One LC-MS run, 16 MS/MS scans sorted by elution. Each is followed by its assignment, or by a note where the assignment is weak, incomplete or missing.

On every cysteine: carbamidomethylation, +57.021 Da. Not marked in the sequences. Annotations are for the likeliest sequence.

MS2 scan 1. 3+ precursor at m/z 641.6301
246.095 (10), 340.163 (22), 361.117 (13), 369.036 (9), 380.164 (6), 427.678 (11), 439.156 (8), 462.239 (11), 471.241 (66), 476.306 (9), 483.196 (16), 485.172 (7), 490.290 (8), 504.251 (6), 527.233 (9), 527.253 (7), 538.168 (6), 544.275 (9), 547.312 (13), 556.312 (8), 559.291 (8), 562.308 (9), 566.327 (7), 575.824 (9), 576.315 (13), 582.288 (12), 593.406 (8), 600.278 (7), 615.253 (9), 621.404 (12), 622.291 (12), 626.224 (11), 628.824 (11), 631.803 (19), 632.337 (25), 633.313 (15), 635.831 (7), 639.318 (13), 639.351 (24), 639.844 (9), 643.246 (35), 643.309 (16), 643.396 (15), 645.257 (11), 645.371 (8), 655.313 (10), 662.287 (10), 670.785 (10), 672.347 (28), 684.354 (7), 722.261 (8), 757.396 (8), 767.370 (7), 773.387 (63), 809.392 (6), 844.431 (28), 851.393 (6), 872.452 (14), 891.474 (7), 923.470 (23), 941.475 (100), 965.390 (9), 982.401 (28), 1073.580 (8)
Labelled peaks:
544.275  y5
672.347  y6 +Q
773.387  y7 +T
844.431  y8 +A
941.475  y9 +P
471.241  y9^2+
246.095  b2 +MN
361.117  b3 +D
643.246  b6 +PNA
982.401  b10
527.253  y5-17
655.313  y6-17
923.470  y9-18
462.239  y9-18^2+
626.224  b6-17
965.390  b10-17
615.253  a6
340.163  internal NAPG
Proposed sequence: MNDPNAPGGQPATQQSGPR (prob. 0.90)
Precursor error: -0.8 ppm

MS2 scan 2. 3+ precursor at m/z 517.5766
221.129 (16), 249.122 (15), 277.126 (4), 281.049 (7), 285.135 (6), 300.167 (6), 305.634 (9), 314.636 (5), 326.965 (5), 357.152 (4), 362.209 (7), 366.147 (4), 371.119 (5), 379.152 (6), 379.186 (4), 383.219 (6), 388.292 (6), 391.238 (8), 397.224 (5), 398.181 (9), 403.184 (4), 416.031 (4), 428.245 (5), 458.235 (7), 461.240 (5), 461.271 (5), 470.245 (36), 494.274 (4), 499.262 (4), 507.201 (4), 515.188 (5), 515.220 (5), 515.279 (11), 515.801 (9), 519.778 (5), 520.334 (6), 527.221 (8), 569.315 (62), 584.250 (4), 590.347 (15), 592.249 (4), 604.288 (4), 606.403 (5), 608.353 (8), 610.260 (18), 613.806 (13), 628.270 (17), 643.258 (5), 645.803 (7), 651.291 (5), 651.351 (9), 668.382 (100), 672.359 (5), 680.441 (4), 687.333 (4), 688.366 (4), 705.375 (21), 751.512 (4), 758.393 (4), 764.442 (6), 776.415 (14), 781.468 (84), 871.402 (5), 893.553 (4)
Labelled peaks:
388.292  y3 +LKK
590.347  y5 +SD
705.375  y6 +D
776.415  y7 +A
645.803  y11^2+
398.181  b3 +[Acetyl]-AFH
527.221  b4 +E
628.270  b5 +T
314.636  b5^2+
758.393  y7-18
613.806  y11-64^2+
610.260  b5-18
305.634  b5-18^2+
379.152  b6-18^2+
Proposed sequence: [Acetyl]-AFHETM[Oxidation]ADSDLKK (prob. 0.85); else other (prob. 0.15)
Precursor error: -0.2 ppm

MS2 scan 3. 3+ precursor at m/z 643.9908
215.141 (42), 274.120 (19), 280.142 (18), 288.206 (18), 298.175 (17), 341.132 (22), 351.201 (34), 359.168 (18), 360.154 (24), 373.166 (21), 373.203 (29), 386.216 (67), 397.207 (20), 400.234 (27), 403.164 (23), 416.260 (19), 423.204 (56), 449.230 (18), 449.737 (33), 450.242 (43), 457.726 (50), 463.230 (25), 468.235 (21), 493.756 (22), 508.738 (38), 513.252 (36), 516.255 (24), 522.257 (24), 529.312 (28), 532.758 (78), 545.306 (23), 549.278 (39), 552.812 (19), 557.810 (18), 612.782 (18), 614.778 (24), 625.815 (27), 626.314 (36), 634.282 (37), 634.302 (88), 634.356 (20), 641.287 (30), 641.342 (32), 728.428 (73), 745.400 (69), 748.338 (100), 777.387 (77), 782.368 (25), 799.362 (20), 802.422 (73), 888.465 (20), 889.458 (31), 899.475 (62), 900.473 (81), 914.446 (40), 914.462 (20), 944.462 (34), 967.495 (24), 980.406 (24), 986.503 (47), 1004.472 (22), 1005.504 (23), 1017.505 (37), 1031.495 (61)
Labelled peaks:
386.216  y4
549.278  y5 +Y
745.400  y7 +PV
373.203  y7^2+
802.422  y8 +G
899.475  y9 +P
450.242  y9^2+
986.503  y10 +S
493.756  y10^2+
634.302  b6
748.338  b8 +GG
423.204  b9^2+ +P
944.462  b10 +V
1031.495  b11 +S
516.255  b11^2+
967.495  b11-64
351.201  internal PGPV
Proposed sequence: RGM[Oxidation]VSSGGPVSPGPVYPGGR (prob. 0.90)
Precursor error: -1.1 ppm

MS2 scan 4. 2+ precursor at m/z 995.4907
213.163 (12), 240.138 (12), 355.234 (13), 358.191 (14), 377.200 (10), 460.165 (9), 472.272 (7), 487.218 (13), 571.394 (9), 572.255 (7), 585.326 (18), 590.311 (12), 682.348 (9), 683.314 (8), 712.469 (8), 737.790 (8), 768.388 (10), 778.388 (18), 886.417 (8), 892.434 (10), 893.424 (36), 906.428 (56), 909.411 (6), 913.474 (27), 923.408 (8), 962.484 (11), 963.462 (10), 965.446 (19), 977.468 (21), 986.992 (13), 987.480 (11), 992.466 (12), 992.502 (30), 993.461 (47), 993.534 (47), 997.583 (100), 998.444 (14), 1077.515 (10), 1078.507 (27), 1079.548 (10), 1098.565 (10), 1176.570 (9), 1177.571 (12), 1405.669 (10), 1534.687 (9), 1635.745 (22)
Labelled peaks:
377.200  y3 +ETK
590.311  y5 +NV
778.388  y7 +ST
892.434  y8 +N
963.462  y9 +A
1077.515  y10 +N
1176.570  y11 +V
1405.669  y13 +N[Deamidated]N
1534.687  y14 +E
1635.745  y15 +T
213.163  b2 +LV
355.234  b4 +AA
585.326  b6 +TE
913.474  b9 +N[Deamidated]NV
682.348  b7-18
683.314  b7-17
986.992  p-17^2+
460.165  internal TEN[Deamidated]N
1177.571  y11 isotope
Proposed sequence: LVAATEN[Deamidated]NVNANSTNVETK (prob. 0.35); else LVAATENNVN[Deamidated]ANSTNVETK (prob. 0.35); else LVAATENN[Deamidated]VNANSTNVETK (prob. 0.20); else LVAATENNVNAN[Deamidated]STNVETK (prob. 0.05)

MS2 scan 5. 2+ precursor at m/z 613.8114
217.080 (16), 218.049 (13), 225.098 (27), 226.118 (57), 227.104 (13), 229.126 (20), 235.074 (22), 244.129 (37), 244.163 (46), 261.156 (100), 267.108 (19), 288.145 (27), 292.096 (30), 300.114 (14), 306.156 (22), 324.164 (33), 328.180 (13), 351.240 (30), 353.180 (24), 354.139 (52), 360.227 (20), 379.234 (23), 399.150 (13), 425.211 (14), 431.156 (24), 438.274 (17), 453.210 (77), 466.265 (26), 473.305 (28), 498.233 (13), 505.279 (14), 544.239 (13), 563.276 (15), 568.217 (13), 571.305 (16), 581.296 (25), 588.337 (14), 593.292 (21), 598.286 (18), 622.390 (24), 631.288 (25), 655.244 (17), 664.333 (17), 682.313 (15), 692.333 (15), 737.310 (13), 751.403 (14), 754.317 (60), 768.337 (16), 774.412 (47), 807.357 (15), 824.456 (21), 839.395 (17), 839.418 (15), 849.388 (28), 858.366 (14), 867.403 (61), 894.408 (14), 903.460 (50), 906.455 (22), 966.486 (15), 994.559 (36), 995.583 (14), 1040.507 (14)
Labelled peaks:
261.156  y2 +NK
360.227  y3 +V
473.305  y4 +L
588.337  y5 +D
774.412  y6 +W
903.460  y7 +E
1040.507  y8 +H
324.164  b3 +VSH
453.210  b4 +E
754.317  b6 +WD
867.403  b7 +L
966.486  b8 +V
244.129  y2-17
571.305  y5-17
306.156  b3-18
849.388  b7-18
354.139  internal SHE
431.156  internal EWD
544.239  internal EWDL
568.217  internal HEWD
Proposed sequence: VSHEWDLVNK (prob. 0.99)
Precursor error: -0.7 ppm

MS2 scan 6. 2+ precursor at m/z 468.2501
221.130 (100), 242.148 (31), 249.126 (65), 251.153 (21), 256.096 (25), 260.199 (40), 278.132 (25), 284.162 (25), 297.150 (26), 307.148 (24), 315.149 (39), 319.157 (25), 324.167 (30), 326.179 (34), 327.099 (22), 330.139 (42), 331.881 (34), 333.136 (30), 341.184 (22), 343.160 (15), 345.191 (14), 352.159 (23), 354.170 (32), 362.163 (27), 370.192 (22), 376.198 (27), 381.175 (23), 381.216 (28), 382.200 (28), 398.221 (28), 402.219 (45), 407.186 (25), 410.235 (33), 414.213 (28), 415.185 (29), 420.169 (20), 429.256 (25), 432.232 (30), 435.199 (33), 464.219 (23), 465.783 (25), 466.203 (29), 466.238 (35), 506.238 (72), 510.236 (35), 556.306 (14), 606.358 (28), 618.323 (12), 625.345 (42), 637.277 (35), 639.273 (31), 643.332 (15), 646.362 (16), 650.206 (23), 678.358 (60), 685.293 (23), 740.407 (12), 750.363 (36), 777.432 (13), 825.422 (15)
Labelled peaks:
435.199  y3 +MER
506.238  y4 +A
637.277  y5 +M
750.363  y6 +I
432.232  y7^2+ +L
429.256  b4
Proposed sequence: ALIMAMER as its M+1 isotope (prob. 0.75); else other (prob. 0.25)

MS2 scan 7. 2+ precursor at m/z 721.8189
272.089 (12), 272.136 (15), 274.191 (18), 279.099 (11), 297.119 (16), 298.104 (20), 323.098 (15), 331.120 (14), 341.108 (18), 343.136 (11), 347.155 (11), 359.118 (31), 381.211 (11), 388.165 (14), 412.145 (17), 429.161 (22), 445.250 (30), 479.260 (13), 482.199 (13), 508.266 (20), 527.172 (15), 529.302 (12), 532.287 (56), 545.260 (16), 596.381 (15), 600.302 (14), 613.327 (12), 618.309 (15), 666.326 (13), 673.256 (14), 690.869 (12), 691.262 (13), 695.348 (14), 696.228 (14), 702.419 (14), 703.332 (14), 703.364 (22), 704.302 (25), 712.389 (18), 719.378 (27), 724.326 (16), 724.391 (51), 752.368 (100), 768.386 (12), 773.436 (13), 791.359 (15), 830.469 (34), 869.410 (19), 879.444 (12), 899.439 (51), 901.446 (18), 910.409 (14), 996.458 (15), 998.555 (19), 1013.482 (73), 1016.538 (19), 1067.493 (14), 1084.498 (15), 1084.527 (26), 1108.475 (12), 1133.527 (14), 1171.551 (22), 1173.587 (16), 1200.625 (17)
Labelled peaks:
445.250  y4
532.287  y5 +S
695.348  y6 +Y
752.368  y7 +G
899.439  y8 +F
1013.482  y9 +N
1084.527  y10 +A
1171.551  y11 +S
272.089  b2 +[Acetyl]-DN
359.118  b3 +S
691.262  b6 +ANF
272.136  y2-17
996.458  y9-17
1067.493  y10-17
341.108  b3-18
412.145  b4-18
527.172  b5-17
673.256  b6-18
331.120  a3
Proposed sequence: [Acetyl]-DNSANFGYSGVNR (prob. 0.85); else other (prob. 0.15)
Precursor error: +0.7 ppm

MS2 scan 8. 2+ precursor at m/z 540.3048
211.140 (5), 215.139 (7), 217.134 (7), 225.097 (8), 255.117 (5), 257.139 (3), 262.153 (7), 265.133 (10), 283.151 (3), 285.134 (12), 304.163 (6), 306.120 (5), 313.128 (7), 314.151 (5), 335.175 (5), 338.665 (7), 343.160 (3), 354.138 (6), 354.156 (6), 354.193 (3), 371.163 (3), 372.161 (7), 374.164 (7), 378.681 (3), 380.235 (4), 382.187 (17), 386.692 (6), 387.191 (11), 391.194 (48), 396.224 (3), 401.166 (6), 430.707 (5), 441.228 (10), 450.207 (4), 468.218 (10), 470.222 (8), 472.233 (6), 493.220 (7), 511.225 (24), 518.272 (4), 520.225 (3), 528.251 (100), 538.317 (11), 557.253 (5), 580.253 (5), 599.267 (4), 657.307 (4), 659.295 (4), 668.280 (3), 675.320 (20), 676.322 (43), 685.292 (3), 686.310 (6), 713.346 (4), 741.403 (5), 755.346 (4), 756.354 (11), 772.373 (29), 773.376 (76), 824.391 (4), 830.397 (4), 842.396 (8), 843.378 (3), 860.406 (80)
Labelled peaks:
335.175  y3 +MGK
472.233  y4 +H
741.403  y7 +GLV
396.224  b4
Proposed sequence: [Delta:H(2)C(2)]-IAQGLVHMGK (prob. 0.35); else other (prob. 0.65)

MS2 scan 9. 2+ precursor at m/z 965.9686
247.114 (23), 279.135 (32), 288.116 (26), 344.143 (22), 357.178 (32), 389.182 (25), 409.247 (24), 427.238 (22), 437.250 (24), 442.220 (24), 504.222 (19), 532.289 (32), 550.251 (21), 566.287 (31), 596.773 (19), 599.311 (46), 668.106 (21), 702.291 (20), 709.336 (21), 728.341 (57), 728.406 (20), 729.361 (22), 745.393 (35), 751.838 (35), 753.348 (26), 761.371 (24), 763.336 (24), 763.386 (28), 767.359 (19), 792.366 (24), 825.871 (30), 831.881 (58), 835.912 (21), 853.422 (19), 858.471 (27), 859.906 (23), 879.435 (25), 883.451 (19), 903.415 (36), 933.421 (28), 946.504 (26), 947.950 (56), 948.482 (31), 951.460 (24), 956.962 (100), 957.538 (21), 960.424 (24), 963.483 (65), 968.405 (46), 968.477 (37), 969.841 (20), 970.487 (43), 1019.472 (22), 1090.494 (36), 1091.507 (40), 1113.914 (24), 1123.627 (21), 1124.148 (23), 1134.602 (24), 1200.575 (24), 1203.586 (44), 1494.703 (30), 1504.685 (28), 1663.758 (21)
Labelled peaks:
437.250  y3 +YVR
566.287  y4 +E
1090.494  y9
1203.586  y10 +I
1504.685  y13 +EGD
831.881  y15^2+ +GT
728.341  b7
1494.703  b14
409.247  b4-18
956.962  p-18^2+
288.116  internal GTE
Proposed sequence: [Acetyl]-LIGTEGDIGSWGHEYVR (prob. 0.35); else other (prob. 0.65)

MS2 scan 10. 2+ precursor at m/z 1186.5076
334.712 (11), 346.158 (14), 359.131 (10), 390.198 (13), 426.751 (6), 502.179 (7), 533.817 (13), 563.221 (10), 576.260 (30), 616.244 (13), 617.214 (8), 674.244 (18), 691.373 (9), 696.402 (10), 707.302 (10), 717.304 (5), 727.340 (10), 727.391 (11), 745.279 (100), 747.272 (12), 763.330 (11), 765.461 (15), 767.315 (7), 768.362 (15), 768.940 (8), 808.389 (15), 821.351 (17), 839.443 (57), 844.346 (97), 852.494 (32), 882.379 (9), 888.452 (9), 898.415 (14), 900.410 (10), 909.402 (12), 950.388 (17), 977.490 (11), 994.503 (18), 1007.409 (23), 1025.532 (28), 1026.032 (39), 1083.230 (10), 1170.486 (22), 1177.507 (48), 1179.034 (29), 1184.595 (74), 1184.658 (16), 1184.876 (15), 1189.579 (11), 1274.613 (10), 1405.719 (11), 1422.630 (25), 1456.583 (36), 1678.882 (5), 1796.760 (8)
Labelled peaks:
390.198  y3 +N[Deamidated]QK
576.260  y5 +GE
707.302  y6 +M
821.351  y7 +N
950.388  y8 +E
1456.583  y12
502.179  b4
1422.630  b12
1796.760  b15 +ENM
898.415  b8-18
1177.507  p-18^2+
Proposed sequence: NEEELTSLDDYIENMGEN[Deamidated]QK (prob. 0.65); else NEEELTSLDDYIENMGENQ[Deamidated]K (prob. 0.10); else other (prob. 0.25)

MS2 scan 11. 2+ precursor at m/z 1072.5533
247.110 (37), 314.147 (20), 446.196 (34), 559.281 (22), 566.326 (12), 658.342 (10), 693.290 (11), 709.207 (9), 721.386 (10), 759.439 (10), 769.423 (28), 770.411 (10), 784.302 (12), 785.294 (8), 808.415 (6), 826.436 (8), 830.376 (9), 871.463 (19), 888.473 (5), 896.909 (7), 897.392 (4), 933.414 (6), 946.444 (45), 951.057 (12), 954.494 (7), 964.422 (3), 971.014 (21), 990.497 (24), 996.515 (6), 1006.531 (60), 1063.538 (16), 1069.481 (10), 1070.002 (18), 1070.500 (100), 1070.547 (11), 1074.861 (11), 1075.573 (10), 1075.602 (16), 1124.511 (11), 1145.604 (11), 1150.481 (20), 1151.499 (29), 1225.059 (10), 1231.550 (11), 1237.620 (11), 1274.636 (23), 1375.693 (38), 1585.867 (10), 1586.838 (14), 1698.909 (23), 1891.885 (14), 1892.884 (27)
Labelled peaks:
446.196  y4
559.281  y5 +I
769.423  y7 +PI
1145.604  b10
1274.636  b11 +E
1375.693  b12 +T
1698.909  b15 +PII
971.014  b17^2+ +NQ
1006.531  b18^2+ +A
314.147  y3-18
826.436  b7-18
1063.538  p-18^2+
Proposed sequence: IFEFLHGSTIETPIINQAN (prob. 0.90)
Precursor error: -1.4 ppm

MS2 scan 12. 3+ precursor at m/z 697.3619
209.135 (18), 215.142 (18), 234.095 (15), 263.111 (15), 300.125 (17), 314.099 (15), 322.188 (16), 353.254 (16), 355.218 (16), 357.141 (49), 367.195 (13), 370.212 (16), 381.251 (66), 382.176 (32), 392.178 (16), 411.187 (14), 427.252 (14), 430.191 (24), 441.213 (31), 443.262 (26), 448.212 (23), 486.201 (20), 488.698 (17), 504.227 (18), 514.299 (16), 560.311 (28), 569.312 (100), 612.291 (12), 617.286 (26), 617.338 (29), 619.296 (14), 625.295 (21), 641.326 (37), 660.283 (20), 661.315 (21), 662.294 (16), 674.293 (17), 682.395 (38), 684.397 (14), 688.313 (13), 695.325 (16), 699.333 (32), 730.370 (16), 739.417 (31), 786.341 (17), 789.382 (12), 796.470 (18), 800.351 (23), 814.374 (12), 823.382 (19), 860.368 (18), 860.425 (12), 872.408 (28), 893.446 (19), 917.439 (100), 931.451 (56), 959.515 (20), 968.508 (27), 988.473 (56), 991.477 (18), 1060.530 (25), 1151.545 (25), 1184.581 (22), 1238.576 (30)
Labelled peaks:
860.425  y7
917.439  y8 +G
988.473  y9 +A
1151.545  y10 +Y
1238.576  y11 +S
381.251  b4
569.312  b6 +MG
682.395  b7 +L
739.417  b8 +G
353.254  a4
Proposed sequence: [Delta:H(2)C(2)]-IGAIMGLGISYAGSQNDQIR (prob. 0.40); else other (prob. 0.60)

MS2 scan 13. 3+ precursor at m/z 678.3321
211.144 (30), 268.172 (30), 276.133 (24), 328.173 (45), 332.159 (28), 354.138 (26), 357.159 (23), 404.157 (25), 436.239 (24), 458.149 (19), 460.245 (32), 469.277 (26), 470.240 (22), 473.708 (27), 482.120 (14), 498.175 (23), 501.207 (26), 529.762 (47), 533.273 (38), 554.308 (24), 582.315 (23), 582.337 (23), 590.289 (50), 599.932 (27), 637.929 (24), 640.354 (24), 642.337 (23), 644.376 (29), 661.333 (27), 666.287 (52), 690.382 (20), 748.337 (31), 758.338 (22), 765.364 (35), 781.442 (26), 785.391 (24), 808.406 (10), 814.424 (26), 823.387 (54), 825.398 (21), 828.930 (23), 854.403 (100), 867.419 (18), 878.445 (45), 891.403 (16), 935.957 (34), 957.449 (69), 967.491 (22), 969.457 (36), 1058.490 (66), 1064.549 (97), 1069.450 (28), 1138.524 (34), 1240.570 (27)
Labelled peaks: no ion series assigned
Proposed sequence: no confident match

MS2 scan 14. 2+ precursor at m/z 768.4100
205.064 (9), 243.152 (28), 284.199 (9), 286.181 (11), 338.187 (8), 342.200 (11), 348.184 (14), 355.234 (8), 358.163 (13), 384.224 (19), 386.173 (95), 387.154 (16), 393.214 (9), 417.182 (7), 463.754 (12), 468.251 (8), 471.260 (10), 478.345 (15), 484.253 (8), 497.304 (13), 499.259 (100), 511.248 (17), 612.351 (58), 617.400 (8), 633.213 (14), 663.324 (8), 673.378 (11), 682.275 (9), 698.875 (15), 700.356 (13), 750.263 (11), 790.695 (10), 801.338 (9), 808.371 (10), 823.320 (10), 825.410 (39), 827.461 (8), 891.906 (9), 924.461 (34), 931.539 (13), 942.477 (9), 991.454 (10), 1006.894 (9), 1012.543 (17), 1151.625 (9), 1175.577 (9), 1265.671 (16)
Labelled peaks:
348.184  y3 +SNK
511.248  y4 +Y
825.410  y7 +NSL
924.461  y8 +V
1265.671  y11 +DLI
386.173  b3 +[Delta:H(2)C(2)]-LMD
499.259  b4 +L
612.351  b5 +I
808.371  y7-17
243.152  a2
471.260  a4
342.200  internal DLI
Proposed sequence: [Delta:H(2)C(2)]-LMDLIVNSLYSNK (prob. 0.90)
Precursor error: -0.7 ppm

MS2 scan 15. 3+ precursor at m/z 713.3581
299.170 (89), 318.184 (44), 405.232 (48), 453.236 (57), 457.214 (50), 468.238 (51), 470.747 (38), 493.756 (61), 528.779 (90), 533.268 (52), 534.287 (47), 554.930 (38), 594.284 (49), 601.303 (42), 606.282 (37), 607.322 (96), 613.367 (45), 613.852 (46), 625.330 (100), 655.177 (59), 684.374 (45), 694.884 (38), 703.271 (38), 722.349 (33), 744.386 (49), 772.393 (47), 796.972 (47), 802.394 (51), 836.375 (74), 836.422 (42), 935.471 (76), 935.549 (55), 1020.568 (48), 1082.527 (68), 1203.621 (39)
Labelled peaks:
594.284  y5
722.349  y7 +AG
836.375  y8 +N
935.471  y9 +V
468.238  y9^2+
1082.527  y10 +F
625.330  b6
772.393  b7 +F
1203.621  b11
607.322  b6-18
299.170  internal NLA
318.184  internal AFV
Proposed sequence: [Delta:H(2)C(2)]-QNLAATFVNAFVNAGFGQDK (prob. 0.40); else other (prob. 0.60)

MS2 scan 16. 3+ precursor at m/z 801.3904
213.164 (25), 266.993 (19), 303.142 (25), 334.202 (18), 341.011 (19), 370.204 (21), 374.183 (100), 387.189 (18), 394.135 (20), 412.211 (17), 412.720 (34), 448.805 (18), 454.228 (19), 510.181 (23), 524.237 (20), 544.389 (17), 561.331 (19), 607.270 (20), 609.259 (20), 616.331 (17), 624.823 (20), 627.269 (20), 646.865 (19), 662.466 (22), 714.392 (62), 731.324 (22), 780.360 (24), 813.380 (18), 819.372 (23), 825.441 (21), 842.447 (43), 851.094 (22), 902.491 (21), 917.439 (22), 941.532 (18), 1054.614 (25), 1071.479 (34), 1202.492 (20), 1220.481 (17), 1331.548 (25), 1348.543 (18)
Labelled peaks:
303.142  y2 +FH
374.183  y3 +A
714.392  y6 +QIV
842.447  y7 +Q
941.532  y8 +V
1054.614  y9 +L
1348.543  b12
825.441  y7-17
1202.492  b11-17
1331.548  b12-17
387.189  internal ASID
Proposed sequence: QSEEASIDDLMELVQQIVAFH (prob. 0.90)
Precursor error: +0.9 ppm

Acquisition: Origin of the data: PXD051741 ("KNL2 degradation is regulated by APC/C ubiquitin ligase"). Sample source (organism): Arabidopsis thaliana. Sample conditions: extract: IgG bead affinity purification, in-gel tryptic digest. Peptides were generated by digestion with trypsin. Instrument = maXis.